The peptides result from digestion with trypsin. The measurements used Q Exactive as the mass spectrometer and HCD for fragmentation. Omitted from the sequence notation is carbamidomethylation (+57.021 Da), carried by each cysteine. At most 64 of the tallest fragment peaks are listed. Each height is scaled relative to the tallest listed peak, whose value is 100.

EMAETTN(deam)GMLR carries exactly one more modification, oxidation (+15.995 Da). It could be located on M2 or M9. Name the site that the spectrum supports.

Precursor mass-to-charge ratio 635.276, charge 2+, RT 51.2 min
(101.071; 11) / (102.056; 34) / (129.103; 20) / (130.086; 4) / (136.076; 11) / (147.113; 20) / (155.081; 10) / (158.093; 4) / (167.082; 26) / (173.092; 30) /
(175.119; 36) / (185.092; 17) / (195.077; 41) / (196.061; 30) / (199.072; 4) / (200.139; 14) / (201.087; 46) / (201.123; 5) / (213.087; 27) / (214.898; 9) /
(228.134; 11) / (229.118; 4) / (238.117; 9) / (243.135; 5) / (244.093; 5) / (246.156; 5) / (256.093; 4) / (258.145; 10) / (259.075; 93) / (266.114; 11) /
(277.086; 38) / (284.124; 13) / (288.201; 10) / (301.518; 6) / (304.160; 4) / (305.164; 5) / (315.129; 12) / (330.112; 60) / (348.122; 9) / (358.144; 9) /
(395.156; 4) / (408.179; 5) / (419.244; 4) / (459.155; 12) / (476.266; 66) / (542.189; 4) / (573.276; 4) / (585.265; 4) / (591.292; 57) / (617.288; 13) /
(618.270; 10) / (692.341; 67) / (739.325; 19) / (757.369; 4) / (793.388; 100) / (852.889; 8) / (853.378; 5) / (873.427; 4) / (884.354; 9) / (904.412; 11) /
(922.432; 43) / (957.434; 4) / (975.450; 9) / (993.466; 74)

The modified residue is M2: EM(ox)AETTN(deam)GMLR. y6 at 692.341, y7 at 793.388 and y9 at 993.466 will fit M2 but will not fit M9.

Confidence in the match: high, 99%
Fragment ions:
  102.056 a1
  158.093 y1-NH3
  173.092 int(AE-CO)
  175.119 y1
  201.087 int(AE)
  213.087 b2-CH4SO
  259.075 b2-H2O
  277.086 b2
  284.124 b3-CH4SO
  288.201 y2
  330.112 b3-H2O
  348.122 b3
  419.244 y3
  459.155 b4-H2O
  476.266 y4
  591.292 y5
  692.341 y6
  793.388 y7
  904.412 y8-H2O
  922.432 y8
  975.450 y9-H2O
  993.466 y9